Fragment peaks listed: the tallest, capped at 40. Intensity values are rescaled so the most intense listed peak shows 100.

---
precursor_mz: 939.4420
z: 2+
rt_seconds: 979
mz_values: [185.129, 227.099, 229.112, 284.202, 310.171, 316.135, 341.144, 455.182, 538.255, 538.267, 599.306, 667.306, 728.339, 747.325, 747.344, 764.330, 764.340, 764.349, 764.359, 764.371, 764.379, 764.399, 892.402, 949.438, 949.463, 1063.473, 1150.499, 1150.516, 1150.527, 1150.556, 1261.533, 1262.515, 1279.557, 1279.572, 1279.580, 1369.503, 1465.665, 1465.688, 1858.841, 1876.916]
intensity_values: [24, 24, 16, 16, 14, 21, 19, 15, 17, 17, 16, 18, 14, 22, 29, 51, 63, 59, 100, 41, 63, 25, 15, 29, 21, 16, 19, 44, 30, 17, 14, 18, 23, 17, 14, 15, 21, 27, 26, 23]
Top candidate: IAVEWESNGQPENNYK
Match probability: 99%
Modifications: none
Annotated peaks:
- b2, 185.129
- b3, 284.202
- y2, 310.171
- internal-PEN, 341.144
- internal-PENN, 455.182
- y4, 538.267
- b5, 599.306
- y5, 667.306
- b6, 728.339
- y6-NH3, 747.325
- y6, 764.359
- y7, 892.402
- y8, 949.438
- y9, 1063.473
- y10, 1150.516
- y11-H2O, 1261.533
- y11-NH3, 1262.515
- y11, 1279.557
- y12, 1465.665

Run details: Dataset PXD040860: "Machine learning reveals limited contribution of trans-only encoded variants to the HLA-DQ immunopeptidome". The biological source of the sample is Homo sapiens. Undigested sample; no protease applied. MS instrument: TripleTOF 5600.